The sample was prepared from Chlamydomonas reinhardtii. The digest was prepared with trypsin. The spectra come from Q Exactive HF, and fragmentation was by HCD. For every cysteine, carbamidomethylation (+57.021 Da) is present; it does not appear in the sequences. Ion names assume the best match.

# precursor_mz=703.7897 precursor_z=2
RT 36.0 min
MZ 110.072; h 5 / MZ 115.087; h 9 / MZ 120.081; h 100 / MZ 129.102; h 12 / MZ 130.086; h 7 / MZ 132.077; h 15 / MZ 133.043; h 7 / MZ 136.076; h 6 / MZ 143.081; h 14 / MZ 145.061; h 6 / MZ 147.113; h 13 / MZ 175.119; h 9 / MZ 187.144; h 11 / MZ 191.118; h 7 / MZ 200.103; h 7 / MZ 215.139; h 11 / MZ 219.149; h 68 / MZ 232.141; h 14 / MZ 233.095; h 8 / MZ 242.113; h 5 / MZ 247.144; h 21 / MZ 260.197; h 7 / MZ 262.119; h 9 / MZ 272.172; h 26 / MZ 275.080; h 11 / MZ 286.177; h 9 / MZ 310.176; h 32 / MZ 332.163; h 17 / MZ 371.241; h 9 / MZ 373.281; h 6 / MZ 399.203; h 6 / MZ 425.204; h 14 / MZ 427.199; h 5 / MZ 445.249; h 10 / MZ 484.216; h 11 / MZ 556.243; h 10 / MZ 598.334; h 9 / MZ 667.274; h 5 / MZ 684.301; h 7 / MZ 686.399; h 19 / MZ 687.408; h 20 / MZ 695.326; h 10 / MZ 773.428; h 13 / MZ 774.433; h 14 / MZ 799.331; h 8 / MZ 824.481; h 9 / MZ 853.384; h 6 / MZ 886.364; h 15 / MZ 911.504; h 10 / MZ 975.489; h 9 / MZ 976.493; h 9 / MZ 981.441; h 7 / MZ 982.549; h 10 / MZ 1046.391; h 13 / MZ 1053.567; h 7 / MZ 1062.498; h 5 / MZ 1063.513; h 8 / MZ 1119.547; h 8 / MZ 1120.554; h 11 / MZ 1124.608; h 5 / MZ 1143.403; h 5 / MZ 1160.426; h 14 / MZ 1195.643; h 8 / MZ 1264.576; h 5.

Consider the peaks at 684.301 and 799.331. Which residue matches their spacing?
For a gap of 115.030, the match is aspartate (D), with residue mass 115.027.

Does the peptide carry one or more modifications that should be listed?
No, there is none to report.

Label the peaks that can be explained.
y1 at 147.113; y2 at 310.176; y3 at 425.204; y4 at 556.243; y5 at 684.301; y6 at 799.331; y7 at 886.364; y8 at 1046.391; y9 at 1160.426; b2 at 247.144; y1-H2O at 129.102; y1-NH3 at 130.086; y5-NH3 at 667.274; y9-NH3 at 1143.403; a2 at 219.149; int. FN at 262.119; int. NC at 275.080; Imm-F at 120.081; Imm-C(cam) at 133.043; Imm-Y at 136.076

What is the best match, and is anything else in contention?
- VFNCSDQMDYK, probability 99%

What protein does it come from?
Dynein beta chain, flagellar outer arm (ODA4, Q39565), residues 1942 to 1952; it is shared, with other genes numbering 1.

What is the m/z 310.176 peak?
Peak at m/z 310.176, assigned y2: the last 2 residues (YK), charge 1+.

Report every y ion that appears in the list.
y1, y2, y3, y4, y5, y6, y7, y8 and y9.